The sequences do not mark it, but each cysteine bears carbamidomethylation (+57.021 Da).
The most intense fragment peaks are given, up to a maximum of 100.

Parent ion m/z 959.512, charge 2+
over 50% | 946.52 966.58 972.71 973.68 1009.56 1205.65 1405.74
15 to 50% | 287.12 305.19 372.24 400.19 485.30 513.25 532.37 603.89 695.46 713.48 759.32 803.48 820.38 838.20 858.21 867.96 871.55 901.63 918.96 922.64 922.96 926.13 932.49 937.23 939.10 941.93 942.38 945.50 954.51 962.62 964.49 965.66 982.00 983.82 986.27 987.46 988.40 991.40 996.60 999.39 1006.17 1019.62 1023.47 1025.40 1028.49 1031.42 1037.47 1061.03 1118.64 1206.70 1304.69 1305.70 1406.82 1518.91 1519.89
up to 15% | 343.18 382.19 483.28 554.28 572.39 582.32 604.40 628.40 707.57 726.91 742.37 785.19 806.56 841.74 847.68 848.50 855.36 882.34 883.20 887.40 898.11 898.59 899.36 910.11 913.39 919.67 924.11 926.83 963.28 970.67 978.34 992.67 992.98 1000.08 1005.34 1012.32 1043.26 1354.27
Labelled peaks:
y(3) +ASK: 305.19
y(5) +NI: 532.37
y(8) +SAL: 803.48
y(9) +E: 932.49
y(10) +V: 1031.42
y(11) +S: 1118.64
y(12) +S: 1205.65
y(13) +V: 1304.69
y(14) +T: 1405.74
y(15) +I: 1518.91
b(4): 287.12
b(5) +I: 400.19
b(6) +I: 513.25
b(8) +TV: 713.48
b(10) +SS: 887.40
y(6)-17: 628.40
b(5)-18: 382.19
b(8)-18: 695.46
a(6): 485.30
y(12) iso1: 1206.70
y(13) iso1: 1305.70
y(14) iso1: 1406.82
y(15) iso1: 1519.89
Sequence: GGDGIITVSSVESALNIASK
Certainty: very high
Elemental formula: C81H140N22O31
Theoretical neutral mass: 1917.0055 Da
Explained intensity: 28%
From protein: Nitrogen regulatory protein P-II (Nmar_1523, A9A4W5)
Observed mass: 1917.009 Da

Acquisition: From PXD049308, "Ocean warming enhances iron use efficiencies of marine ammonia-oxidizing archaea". The analysed material came from Nitrosopumilus maritimus SCM1. The sample: strain: SCM1; material: whole cells; medium: trace metal clean medium with 1 mM ammonia. The protein sample was treated with trypsin for digestion. Data were collected on Orbitrap Fusion. The fragment scans are low resolution (about ±0.5 m/z).